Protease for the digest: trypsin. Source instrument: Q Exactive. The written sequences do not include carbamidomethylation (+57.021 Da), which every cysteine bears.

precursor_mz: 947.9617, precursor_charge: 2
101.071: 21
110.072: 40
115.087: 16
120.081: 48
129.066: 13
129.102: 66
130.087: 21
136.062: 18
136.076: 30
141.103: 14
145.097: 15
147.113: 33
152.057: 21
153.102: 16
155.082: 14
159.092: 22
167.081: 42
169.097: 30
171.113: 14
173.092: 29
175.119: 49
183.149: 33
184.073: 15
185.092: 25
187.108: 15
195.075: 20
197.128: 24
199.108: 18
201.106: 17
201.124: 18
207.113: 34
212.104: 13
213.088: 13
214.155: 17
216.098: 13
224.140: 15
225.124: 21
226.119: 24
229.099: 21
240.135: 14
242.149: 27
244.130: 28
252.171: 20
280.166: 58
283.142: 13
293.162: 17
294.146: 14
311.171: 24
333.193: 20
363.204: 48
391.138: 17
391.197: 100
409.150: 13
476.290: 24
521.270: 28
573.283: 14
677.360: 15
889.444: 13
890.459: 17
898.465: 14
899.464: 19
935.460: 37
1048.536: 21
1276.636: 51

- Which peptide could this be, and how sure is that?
  1. QLS[+79.9663]PLPMLGSNGVSTWK, probability 99%

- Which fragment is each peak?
  129.102 y1-H2O+, 1276.636 y12+, 935.460 y9+, 147.113 y1+, 521.270 y4+, 244.130 int(GVS), 242.149 b2+, 311.171 b3-H3PO4+, 226.119 int(GVS-H2O), 159.092 Imm-W, 130.087 y1-NH3+, 101.071 a1+, 225.124 b2-NH3+, 1048.536 y10+, 333.193 y2+, 214.155 a2+, 391.138 b3-H2O+, 224.140 b2-H2O+, 677.360 y6+, 409.150 b3+